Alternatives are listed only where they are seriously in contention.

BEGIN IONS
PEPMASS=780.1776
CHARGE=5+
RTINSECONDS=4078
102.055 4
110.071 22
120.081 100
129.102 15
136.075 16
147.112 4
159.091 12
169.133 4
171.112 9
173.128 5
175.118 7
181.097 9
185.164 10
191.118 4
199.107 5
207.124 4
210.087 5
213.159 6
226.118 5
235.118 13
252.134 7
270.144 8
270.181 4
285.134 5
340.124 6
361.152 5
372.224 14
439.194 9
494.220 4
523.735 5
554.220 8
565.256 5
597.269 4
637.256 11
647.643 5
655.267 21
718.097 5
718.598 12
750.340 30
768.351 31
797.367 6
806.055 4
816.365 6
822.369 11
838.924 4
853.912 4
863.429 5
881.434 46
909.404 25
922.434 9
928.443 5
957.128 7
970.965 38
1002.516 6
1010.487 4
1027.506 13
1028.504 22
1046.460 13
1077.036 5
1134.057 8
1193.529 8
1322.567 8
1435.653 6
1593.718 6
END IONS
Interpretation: DSHVDTILFPTAWM[Oxidation]NVLPHLSAIEFHSAWAMGMR
Match confidence: 0.98
Modifications: oxidation on M14
Theoretical neutral mass: 3895.8637 Da
Precursor mass error: -3.1 ppm
Share of listed intensity explained: 84%
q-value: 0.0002
What each peak is:
m/z 175.118: y1
m/z 494.220: y4
m/z 565.256: y5
m/z 822.369: y7
m/z 909.404: y8
m/z 1046.460: y9
m/z 523.735: y9(2+)
m/z 1193.529: y10
m/z 597.269: y10(2+)
m/z 1322.567: y11
m/z 1435.653: y12
m/z 1593.718: y14
m/z 797.367: y14(2+)
m/z 853.912: y15(2+)
m/z 970.965: y17(2+)
m/z 647.643: y17(3+)
m/z 1077.036: y19(2+)
m/z 1134.057: y20(2+)
m/z 957.128: y25(3+)
m/z 340.124: b3
m/z 439.194: b4
m/z 554.220: b5
m/z 655.267: b6
m/z 768.351: b7
m/z 881.434: b8
m/z 1028.504: b9
m/z 922.434: b16(2+)
m/z 1027.506: b18(2+)
m/z 637.256: b6-H2O
m/z 750.340: b7-H2O
m/z 863.429: b8-H2O
m/z 1010.487: b9-H2O
m/z 171.112: internal PT-CO
m/z 181.097: internal PT-H2O
m/z 185.164: internal VL-CO
m/z 199.107: internal PT
m/z 207.124: internal PH-CO
m/z 213.159: internal VL
m/z 235.118: internal PH
m/z 252.134: internal PTA-H2O
m/z 270.144: internal PTA
m/z 285.134: internal FH
m/z 361.152: internal M[Oxidation]NV
m/z 102.055: immonium E
m/z 110.071: immonium H
m/z 120.081: immonium F
m/z 159.091: immonium W

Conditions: Protein digestion was performed with trypsin. Instrument for these spectra: Q Exactive HF-X.